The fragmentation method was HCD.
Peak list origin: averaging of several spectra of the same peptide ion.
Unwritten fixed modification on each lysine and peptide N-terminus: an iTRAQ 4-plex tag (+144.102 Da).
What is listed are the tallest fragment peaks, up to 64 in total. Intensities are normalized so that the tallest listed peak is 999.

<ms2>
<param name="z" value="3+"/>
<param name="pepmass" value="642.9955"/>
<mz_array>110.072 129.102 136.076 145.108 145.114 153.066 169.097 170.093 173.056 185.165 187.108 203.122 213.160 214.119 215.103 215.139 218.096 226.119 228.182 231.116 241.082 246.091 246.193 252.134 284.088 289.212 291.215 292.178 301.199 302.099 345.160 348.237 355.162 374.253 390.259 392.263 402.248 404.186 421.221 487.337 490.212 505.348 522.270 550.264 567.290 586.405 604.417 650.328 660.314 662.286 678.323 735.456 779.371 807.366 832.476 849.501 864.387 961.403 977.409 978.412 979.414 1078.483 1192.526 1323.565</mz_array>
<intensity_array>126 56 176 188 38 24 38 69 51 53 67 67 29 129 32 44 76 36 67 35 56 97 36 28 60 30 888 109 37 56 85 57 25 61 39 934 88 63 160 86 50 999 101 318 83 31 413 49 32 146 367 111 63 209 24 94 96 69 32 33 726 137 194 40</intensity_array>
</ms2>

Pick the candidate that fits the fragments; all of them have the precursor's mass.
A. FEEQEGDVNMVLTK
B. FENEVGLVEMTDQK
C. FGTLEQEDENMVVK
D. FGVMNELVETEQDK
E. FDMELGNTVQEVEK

Candidate A. Matched b and y ions per candidate: 16 for A, 3 for B, 2 for C, 2 for D and 2 for E.

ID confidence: 0.99
Annotated peaks: 291.215 [y1]; 392.263 [y2]; 505.348 [y3]; 604.417 [y4]; 735.456 [y5]; 849.501 [y6]; 292.178 [b1]; 421.221 [b2]; 550.264 [b3]; 678.323 [b4]; 807.366 [b5]; 864.387 [b6]; 979.414 [b7]; 1078.483 [b8]; 1192.526 [b9]; 1323.565 [b10]; 374.253 [y2-18]; 487.337 [y3-18]; 586.405 [y4-18]; 832.476 [y6-17]; 660.314 [b4-18]; 961.403 [b7-18]; 522.270 [a3]; 650.328 [a4]; 779.371 [a5]; 173.056 [int(GD)]; 185.165 [int(VL-28)]; 187.108 [int(DV-28)]; 203.122 [int(MV-28)]; 213.160 [int(VL)]; 214.119 [int(VN)]; 215.103 [int(DV)]; 215.139 [int(LT)]; 218.096 [int(NM-28)]; 231.116 [int(MV)]; 246.091 [int(NM)]; 284.088 [int(EGD-18)]; 302.099 [int(EGD)]; 345.160 [int(VNM)]; 145.108 [whole tag]